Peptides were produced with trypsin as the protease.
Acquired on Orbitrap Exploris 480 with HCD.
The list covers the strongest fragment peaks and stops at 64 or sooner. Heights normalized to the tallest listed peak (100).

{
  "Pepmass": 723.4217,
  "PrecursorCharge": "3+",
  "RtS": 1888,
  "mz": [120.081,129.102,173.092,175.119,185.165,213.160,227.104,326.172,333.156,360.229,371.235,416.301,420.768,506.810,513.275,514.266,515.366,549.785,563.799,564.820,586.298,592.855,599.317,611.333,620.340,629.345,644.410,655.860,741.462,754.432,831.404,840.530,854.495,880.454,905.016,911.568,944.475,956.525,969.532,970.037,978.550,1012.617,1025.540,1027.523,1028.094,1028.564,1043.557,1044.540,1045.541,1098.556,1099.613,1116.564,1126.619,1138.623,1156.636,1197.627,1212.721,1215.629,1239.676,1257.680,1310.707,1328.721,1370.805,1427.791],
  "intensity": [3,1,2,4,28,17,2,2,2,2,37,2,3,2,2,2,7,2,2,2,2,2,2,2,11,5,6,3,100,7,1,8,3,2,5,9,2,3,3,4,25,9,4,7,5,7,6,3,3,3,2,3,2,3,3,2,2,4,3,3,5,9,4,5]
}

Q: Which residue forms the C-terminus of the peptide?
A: Arginine, written R.

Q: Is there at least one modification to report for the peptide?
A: No, there is none to report.

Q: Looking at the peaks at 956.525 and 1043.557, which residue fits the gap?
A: gap=87.032; residue=serine (S); residue mass=87.032

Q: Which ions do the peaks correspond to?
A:
120.081  imm F
173.092  internal-TA
175.119  y1
185.165  a2
213.160  b2
227.104  internal-PE
326.172  internal-VPE
360.229  b3
371.235  y6 2+
416.301  y3
420.768  y7 2+
506.810  y9 2+
513.275  b10-H2O 2+
515.366  y4
620.340  b12-H2O 2+
629.345  b12 2+
644.410  y5
655.860  b13-H2O 2+
741.462  y6
754.432  y14 2+
840.530  y7
854.495  y16 2+
905.016  y17 2+
911.568  y8
956.525  b9
970.037  y18-NH3 2+
978.550  y18 2+
1012.617  y9
1025.540  b10-H2O
1043.557  b10
1138.623  b11-H2O
1156.636  b11
1212.721  y11
1239.676  b12-H2O
1257.680  b12
1310.707  b13-H2O
1328.721  b13
1370.805  y13
1427.791  b14

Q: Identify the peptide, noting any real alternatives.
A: IVFTSLHGTSITAVPEVLKR (confident, 99%)

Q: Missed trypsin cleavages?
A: 1 skipped, after K19.

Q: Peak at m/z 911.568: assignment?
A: m/z 911.568 corresponds to y8, i.e. the last 8 residues (AVPEVLKR), charge 1+.